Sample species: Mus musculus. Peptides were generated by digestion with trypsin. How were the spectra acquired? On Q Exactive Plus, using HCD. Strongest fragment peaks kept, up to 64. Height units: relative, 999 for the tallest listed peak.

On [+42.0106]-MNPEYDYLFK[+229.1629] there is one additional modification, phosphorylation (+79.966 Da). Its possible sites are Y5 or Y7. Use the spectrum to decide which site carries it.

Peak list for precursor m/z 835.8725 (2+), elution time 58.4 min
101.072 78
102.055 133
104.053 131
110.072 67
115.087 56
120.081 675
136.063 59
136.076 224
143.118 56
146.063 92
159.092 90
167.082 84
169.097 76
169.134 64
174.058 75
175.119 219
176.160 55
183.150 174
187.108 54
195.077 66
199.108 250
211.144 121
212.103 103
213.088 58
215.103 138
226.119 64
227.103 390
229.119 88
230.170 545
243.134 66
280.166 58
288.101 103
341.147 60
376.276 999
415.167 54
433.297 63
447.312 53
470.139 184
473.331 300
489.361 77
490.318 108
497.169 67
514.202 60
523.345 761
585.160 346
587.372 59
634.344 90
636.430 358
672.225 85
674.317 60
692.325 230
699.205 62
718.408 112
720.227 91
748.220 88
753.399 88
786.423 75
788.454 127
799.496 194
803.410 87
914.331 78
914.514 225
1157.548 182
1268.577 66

Checked against y4 at 799.496 and y5 at 914.514: Y5 fits, no fit for Y7. [+42.0106]-MNPEY[+79.9663]DYLFK[+229.1629], with Y5 as the site.

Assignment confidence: confident
Peak annotations:
- 376.276: y1
- 523.345: y2
- 636.430: y3
- 799.496: y4
- 914.514: y5
- 1157.548: y6
- 692.325: y8^2+
- 174.058: b1
- 288.101: b2
- 514.202: b4
- 1268.577: y7-H2O
- 497.169: b4-NH3
- 146.063: a1
- 199.108: PE-CO internal
- 212.103: NP internal
- 227.103: PE internal
- 341.147: NPE internal
- 585.160: PEY[+79.9663]D internal
- 748.220: PEY[+79.9663]DY internal
- 102.055: immonium E
- 104.053: immonium M
- 120.081: immonium F
- 136.076: immonium Y
- 230.170: cleaved tag